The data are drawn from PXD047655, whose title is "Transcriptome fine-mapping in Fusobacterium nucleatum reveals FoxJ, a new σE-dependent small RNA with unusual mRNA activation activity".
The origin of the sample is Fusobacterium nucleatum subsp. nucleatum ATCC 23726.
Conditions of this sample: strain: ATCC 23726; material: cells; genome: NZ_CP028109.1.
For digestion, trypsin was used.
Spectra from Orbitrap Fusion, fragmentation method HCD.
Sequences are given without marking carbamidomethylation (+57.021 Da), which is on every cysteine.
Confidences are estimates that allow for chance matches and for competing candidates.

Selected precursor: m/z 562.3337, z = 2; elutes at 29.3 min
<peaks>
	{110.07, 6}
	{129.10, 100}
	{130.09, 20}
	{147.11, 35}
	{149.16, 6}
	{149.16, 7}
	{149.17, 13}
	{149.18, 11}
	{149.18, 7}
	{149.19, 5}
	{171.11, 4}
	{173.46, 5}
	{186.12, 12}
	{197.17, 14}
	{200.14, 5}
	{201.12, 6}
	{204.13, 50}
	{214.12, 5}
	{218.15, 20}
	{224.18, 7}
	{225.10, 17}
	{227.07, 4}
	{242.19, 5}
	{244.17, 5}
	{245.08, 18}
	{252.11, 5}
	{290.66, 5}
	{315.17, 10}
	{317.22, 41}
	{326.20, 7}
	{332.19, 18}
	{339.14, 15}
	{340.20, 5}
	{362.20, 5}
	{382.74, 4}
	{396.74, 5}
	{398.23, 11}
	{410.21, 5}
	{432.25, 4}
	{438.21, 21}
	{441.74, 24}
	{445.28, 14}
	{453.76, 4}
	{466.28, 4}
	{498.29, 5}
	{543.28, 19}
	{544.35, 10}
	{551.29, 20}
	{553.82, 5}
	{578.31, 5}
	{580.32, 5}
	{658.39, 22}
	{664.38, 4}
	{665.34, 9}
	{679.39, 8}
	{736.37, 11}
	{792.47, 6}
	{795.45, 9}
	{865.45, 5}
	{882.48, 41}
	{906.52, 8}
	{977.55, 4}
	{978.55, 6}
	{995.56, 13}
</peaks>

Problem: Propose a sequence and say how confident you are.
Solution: KISHNVLNAK 0.99

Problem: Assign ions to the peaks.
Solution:
147.11 y1
218.15 y2
332.19 y3
445.28 y4
544.35 y5
658.39 y6
795.45 y7
398.23 y7(2+)
882.48 y8
441.74 y8(2+)
995.56 y9
498.29 y9(2+)
242.19 b2
466.28 b4
580.32 b5
290.66 b5(2+)
679.39 b6
340.20 b6(2+)
792.47 b7
396.74 b7(2+)
906.52 b8
453.76 b8(2+)
977.55 b9
129.10 y1-18
130.09 y1-17
200.14 y2-18
201.12 y2-17
315.17 y3-17
865.45 y8-17
978.55 y9-17
224.18 b2-18
553.82 prec-17(2+)
186.12 int. NV-28
214.12 int. NV
225.10 int. SH
252.11 int. HN
339.14 int. SHN
438.21 int. SHNV
110.07 imm(H)